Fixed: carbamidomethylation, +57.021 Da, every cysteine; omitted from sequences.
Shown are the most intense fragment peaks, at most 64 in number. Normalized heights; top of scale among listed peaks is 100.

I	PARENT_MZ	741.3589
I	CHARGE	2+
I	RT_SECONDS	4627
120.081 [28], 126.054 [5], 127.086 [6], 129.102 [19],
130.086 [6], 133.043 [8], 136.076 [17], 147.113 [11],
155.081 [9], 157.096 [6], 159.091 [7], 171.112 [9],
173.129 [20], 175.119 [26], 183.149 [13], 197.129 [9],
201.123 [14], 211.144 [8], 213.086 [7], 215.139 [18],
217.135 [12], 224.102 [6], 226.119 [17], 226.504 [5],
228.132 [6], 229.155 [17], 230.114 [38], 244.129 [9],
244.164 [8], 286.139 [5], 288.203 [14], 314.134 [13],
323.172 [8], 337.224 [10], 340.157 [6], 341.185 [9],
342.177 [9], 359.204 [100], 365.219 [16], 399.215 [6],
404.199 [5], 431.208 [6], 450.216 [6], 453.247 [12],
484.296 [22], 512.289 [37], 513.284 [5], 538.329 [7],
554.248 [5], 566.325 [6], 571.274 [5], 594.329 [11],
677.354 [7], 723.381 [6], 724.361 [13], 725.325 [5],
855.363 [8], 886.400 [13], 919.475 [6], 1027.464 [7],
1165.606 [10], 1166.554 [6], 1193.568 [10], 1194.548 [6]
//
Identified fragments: 147.113 is y1; 450.216 is y4; 201.123 is b2; 129.102 is y1-H2O; 130.086 is y1-NH3; 323.172 is y6-NH3^2; 173.129 is a2
Top hit: SLEEEMTVLSESK
Reliability: 90%
Other contenders: -
Modified residues: none
Elemental formula: C61H104N14O26S
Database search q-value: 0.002
Observed mass: 1480.703 Da
Residues the ladder does not order: S1-L2, E3-L9, S10-S12

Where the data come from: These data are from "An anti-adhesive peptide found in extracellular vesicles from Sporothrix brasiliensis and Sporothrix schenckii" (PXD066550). The sample material stems from Sporothrix sp. Protein digestion was performed with trypsin. The peptide ions were fragmented by HCD; the mass spectrometer was Orbitrap Exploris 480.